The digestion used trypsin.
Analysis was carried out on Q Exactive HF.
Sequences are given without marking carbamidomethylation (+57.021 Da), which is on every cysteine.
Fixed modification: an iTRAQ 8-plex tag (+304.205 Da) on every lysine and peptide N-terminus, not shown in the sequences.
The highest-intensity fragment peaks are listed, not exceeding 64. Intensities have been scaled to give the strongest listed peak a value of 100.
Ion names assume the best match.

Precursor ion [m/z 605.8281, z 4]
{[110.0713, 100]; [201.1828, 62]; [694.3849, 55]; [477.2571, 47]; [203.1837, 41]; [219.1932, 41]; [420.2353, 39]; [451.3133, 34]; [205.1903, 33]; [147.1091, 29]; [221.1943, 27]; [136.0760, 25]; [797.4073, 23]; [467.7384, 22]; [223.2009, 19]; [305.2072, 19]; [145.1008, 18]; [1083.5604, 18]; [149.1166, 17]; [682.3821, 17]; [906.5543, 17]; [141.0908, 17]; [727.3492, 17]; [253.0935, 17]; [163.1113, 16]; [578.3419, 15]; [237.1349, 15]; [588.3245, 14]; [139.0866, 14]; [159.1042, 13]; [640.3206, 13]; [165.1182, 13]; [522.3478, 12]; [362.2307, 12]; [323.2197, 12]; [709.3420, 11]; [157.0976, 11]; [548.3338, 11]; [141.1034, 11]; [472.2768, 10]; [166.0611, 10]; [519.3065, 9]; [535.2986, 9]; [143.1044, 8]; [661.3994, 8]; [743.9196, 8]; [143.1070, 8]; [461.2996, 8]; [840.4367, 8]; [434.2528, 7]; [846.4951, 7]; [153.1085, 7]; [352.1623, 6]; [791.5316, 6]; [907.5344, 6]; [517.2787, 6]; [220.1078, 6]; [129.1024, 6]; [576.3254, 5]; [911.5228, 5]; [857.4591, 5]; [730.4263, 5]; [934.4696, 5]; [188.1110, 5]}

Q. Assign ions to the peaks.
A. {"H immonium": 110.0713, "Y immonium": 136.0760, "internal DVH": 352.1623, "b1+": 362.2307, "y1+": 451.3133, "y5++": 467.7384, "b2+": 477.2571, "y6++": 517.2787, "y2+": 522.3478, "b3+": 640.3206, "y3+": 682.3821, "b7++": 694.3849, "b4-H2O+": 709.3420, "b4+": 727.3492, "b8++": 743.9196, "y4+": 797.4073, "b5+": 840.4367, "y5+": 934.4696}

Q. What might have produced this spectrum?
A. {"GDYSLKDVHDCAK": "99%"}

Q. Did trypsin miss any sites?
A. 1 altogether: after K6.

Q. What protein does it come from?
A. Complement component C8 beta chain (A0A8C2P074), residues 415 to 427; the same sequence is also encoded elsewhere (other genes: 6).

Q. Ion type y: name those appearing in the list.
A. y1, y2, y3, y4, y5 and y6.

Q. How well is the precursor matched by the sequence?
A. The theoretical value, m/z 605.8306, yields a relative error of -4.2 ppm.